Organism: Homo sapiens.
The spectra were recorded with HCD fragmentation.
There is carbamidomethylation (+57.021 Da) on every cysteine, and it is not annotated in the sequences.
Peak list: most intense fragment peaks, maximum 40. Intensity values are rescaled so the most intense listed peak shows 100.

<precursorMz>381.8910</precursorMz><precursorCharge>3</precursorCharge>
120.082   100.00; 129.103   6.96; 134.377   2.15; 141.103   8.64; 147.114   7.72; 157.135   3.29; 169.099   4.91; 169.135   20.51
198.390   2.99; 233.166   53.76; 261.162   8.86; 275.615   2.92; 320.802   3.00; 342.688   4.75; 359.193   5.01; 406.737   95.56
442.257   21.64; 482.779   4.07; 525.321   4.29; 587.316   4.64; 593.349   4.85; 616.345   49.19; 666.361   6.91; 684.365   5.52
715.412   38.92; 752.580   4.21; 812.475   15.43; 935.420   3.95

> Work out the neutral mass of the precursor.
A neutral mass of 1142.651 Da follows from (m/z − 1.00728) × 3.

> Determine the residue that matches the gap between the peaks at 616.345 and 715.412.
The gap comes to 99.067. The residue that fits is valine (V), residue mass 99.068.

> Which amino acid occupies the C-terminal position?
The residue is lysine (K).

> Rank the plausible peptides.
FLAPVTRPDK
ID confidence: 99%

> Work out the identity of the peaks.
imm(F): 120.082
y1-H2O: 129.103
internal AP-CO: 141.103
y1: 147.114
internal AP: 169.099
a2: 233.166
b2: 261.162
y3: 359.193
y7++: 406.737
y8++: 442.257
y5: 616.345
internal PVTRPD: 666.361
y6: 715.412
y7: 812.475

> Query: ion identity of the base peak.
m/z 120.082 is identified as imm(F), representing the immonium ion of phenylalanine.